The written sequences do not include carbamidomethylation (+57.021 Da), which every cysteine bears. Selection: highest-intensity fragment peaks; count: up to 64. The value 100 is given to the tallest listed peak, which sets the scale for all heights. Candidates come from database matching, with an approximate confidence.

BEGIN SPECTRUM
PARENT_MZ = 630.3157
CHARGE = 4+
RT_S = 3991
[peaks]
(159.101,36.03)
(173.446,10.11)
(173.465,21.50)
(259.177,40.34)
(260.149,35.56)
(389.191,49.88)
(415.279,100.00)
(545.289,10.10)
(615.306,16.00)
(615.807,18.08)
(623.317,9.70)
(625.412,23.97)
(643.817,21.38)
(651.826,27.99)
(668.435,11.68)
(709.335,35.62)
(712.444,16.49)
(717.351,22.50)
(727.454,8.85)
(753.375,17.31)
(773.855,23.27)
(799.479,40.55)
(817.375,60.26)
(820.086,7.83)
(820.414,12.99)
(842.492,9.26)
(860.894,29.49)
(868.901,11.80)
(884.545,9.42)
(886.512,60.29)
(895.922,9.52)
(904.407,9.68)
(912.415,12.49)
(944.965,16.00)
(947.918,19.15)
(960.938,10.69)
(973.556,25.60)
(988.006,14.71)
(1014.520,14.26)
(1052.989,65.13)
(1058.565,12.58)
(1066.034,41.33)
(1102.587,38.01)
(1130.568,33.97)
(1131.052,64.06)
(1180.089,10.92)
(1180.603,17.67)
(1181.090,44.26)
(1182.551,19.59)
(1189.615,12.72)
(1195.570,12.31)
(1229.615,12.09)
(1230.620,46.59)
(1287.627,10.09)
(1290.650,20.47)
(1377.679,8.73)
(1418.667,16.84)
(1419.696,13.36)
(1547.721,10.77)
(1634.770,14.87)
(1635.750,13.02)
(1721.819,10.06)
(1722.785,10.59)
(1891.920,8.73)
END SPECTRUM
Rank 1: LQRLPSSSSEMGSQDGSPLRETR (0.99)
PTMs: none | Molecular formula: C101H172N34O39S | Theoretical neutral mass: 2517.2242 Da | Mass error: +3.8 ppm | Matched intensity: 71% | Bonds covered: 16 of 22 | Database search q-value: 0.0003 | Taxon: Mus musculus | Precursor neutral mass: 2517.234 Da | Residues the ladder does not order: L1-Q2, L4-P5, D15-L19
Peak annotations: 159.10 z1 | 260.15 z2 | 389.19 z3 | 545.29 z4 | 1014.52 z9 | 1229.62 z11 | 615.31 z11++ | 643.82 z12++ | 709.34 z13++ | 773.86 z14++ | 817.38 z15++ | 860.89 z16++ | 904.41 z17++ | 947.92 z18++ | 1052.99 z20++ | 1131.05 z21++ | 259.18 c2 | 415.28 c3 | 625.41 c5 | 712.44 c6 | 799.48 c7 | 886.51 c8 | 973.56 c9 | 1102.59 c10 | 1290.65 c12 | 1377.68 c13 | 753.38 c14++ | 1066.03 c20++ | 1130.57 c21++ | 1181.09 c22++ | 1287.63 z12+H | 1418.67 z13+H | 1547.72 z14+H | 615.81 z11++ isotope

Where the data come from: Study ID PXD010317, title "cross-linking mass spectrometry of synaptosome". Sample: Mus musculus. Sample details: run type: fraction series; strain: C57BL/6; material: cerebellum; extract: synaptosome fraction; treatment: DSSO cross-linking; fraction: SCX fraction 18. Proteins were subjected to digestion with trypsin. The measurements used LTQ Orbitrap Elite as the mass spectrometer and ETD for fragmentation.